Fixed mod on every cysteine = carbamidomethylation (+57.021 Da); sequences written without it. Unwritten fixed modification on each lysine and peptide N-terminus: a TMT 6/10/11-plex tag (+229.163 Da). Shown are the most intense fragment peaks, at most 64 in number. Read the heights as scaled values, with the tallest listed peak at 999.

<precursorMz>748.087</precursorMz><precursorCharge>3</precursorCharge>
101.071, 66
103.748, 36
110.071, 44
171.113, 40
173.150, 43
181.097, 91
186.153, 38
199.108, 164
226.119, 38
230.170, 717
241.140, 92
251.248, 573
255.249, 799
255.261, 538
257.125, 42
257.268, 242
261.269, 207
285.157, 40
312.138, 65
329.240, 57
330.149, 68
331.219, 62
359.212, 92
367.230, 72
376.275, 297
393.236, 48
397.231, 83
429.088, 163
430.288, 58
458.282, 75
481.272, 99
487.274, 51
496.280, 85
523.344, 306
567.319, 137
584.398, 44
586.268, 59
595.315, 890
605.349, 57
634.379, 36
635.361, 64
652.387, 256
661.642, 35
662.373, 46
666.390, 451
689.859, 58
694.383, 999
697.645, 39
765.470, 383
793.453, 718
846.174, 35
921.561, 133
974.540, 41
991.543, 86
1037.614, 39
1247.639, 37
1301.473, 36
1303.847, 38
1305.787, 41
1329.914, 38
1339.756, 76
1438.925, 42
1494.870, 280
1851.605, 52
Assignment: HNNVVPTMAQGVLEFK
Conf.: 99%
Modifications: only the fixed ones; Monoisotopic mass: 2241.2346 Da; Intensity explained: 62%; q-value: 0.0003; Measured neutral mass: 2241.239 Da; Order taken from the database: P6-T7, M8-Q10
Interpreted peaks: 376.275 [y1 +K], 523.344 [y2 +F], 652.387 [y3 +E], 765.470 [y4 +L], 921.561 [y6 +GV], 367.230 [b1 +H], 481.272 [b2 +N], 241.140 [b2 2+], 595.315 [b3 +N], 694.383 [b4 +V], 793.453 [b5 +V], 397.231 [b5 2+], 496.280 [b7 2+ +PT], 689.859 [b11 2+], 634.379 [y3-H2O], 635.361 [y3-NH3], 487.274 [b7-H2O 2+], 567.319 [a3], 666.390 [a4], 171.113 [int(PT-CO)], 181.097 [int(PT-H2O)], 199.108 [int(PT)], 257.125 [int(AQG)], 285.157 [int(QGV)], 312.138 [int(PTM-H2O)], 330.149 [int(PTM)], 586.268 [int(PTMAQG)], 101.071 [imm(Q)], 110.071 [imm(H)], 230.170 [tag ion]

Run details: Organism: Cyprinodon variegatus. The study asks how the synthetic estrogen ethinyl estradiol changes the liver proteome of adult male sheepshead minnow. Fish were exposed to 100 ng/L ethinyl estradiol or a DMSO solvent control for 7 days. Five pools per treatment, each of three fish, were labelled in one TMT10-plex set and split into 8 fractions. Recorded for this sample: run type: fraction series; material: liver; sex: male; TMT mix: 5 ethinyl estradiol 100 ng/L pools and 5 solvent control (DMSO) pools; time: 7 days exposure. The protease here was trypsin. Instrument used: LTQ Orbitrap Elite.